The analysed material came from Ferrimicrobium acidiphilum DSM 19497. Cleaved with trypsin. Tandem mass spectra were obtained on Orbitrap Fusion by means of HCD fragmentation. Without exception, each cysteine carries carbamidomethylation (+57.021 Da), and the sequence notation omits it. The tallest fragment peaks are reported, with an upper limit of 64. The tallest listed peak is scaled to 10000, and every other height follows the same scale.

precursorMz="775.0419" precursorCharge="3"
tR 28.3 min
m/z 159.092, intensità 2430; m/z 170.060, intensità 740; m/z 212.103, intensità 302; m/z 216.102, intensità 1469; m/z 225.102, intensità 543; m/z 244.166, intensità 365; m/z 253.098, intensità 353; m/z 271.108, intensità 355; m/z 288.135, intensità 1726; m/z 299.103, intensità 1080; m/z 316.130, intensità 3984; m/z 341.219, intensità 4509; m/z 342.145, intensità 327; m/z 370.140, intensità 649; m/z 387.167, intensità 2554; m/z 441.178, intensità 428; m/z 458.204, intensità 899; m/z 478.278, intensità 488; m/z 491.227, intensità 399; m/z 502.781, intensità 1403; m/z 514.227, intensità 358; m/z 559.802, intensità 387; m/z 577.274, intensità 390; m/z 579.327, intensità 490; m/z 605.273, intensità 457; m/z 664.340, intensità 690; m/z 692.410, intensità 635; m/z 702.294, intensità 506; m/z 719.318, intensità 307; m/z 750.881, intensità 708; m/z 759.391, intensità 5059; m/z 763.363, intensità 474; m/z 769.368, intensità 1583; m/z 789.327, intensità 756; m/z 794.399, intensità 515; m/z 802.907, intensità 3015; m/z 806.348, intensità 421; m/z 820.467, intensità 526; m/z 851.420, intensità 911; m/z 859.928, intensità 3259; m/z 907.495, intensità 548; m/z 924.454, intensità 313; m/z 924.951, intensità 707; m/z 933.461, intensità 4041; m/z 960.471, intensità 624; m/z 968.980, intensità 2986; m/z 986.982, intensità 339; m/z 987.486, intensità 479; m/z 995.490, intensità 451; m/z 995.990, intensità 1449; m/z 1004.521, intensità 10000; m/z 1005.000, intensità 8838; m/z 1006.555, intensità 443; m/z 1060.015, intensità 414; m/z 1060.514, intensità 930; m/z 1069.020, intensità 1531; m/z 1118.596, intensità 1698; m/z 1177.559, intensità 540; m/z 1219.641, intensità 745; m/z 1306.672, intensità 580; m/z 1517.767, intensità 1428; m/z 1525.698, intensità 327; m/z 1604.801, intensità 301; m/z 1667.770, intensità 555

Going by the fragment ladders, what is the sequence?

The precursor's neutral mass is 2322.104 Da, given m/z 775.0419 and charge 3+.

y-ion ladder, read starting at the C-terminus, from H2O plus a proton (19.018):
y2 244.166: +225.148 = possibly K + P
y3 341.219: +97.053 = P
y4 478.278: +137.059 = H
y5 579.327: +101.049 = T
y6 692.410: +113.083 = L/I
y7 820.467: +128.057 = Q
y8 907.495: +87.028 = S
y10 1118.596: +211.101 = possibly N + P
y11 1219.641: +101.045 = T
y12 1306.672: +87.031 = S
y14 1517.767: +211.095 = possibly N + P
y15 1604.801: +87.034 = S
Between the last y ion and the whole peptide (MH+): 718.31 = a stretch that the mass alone does not identify

b series read N-terminus first; origin at a proton (1.007):
b2 316.130: +315.123 = possibly E + W
b3 387.167: +71.037 = A
b4 458.204: +71.037 = A
b5 605.273: +147.069 = F
b6 719.318: +114.045 = N
b7 806.348: +87.030 = S

From these steps alone: <gap 315.123>AAFNS<gap 211.095>ST<gap 211.101>SQLTHP<gap 225.148>. I and L are not distinguished.

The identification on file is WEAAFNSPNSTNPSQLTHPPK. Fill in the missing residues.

315.123 = WE (calculated 315.122)
211.095 = PN (calculated 211.096)
211.101 = NP (calculated 211.096)
225.148 = PK (calculated 225.148)
The peptide's calculated mass is 2322.103 Da.

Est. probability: 99%
Annotation: 159.092 (imm(W)), 212.103 (internal PN), 244.166 (y2), 288.135 (a2), 316.130 (b2), 341.219 (y3), 387.167 (b3), 458.204 (b4), 478.278 (y4), 502.781 (y9++), 514.227 (internal PNSTN), 559.802 (y10++), 577.274 (a5), 579.327 (y5), 605.273 (b5), 664.340 (internal PSQLTH), 692.410 (y6), 702.294 (b6-NH3), 719.318 (b6), 750.881 (y14-NH3++), 759.391 (y14++), 769.368 (precursor-NH3+++), 789.327 (b7-NH3), 794.399 (y15-NH3++), 802.907 (y15++), 806.348 (b7), 820.467 (y7), 851.420 (y16-NH3++), 859.928 (y16++), 907.495 (y8), 924.454 (y17-H2O++), 924.951 (y17-NH3++), 933.461 (y17++), 960.471 (y18-NH3++), 968.980 (y18++), 995.490 (y19-H2O++), 995.990 (y19-NH3++), 1060.015 (y20-H2O++), 1060.514 (y20-NH3++), 1069.020 (y20++), 1118.596 (y10), 1219.641 (y11), 1306.672 (y12), 1517.767 (y14), 1604.801 (y15)